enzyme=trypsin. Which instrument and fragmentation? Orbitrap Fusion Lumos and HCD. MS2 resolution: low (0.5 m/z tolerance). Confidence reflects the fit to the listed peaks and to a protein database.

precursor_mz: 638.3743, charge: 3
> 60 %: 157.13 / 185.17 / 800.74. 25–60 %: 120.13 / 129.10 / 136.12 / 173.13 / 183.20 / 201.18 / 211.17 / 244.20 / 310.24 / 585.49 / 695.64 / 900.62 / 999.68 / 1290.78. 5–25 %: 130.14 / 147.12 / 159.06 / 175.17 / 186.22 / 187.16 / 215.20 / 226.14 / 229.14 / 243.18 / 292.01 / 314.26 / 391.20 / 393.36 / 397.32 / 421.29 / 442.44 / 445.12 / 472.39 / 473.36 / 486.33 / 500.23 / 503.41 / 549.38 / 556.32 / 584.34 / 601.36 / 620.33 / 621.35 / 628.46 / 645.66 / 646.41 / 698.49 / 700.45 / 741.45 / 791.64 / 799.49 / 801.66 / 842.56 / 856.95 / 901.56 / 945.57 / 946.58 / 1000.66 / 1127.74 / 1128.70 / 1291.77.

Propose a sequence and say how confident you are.
ALEPLVYQVTTLVNKPK, probability 0.99

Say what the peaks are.
147.12 [y1] | 244.20 [y2] | 486.33 [y4] | 585.49 [y5] | 698.49 [y6] | 799.49 [y7] | 900.62 [y8] | 999.68 [y9] | 500.23 [y9++] | 1127.74 [y10] | 1290.78 [y11] | 695.64 [y12++] | 800.74 [y14++] | 185.17 [b2] | 314.26 [b3] | 129.10 [y1-H2O] | 791.64 [y14-H2O++] | 157.13 [a2] | 136.12 [imm Y] | 901.56 [y8 M+1] | 1000.66 [y9 M+1] | 1128.70 [y10 M+1] | 1291.77 [y11 M+1]

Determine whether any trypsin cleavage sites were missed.
Count: 0.

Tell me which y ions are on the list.
y1, y2, y4, y5, y6, y7, y8, y9, y10, y11, y12 and y14.

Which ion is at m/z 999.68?
The peak at m/z 999.68 is assigned to y9, which represents the last 9 residues (VTTLVNKPK), charge 1+.

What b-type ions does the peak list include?
b2 and b3.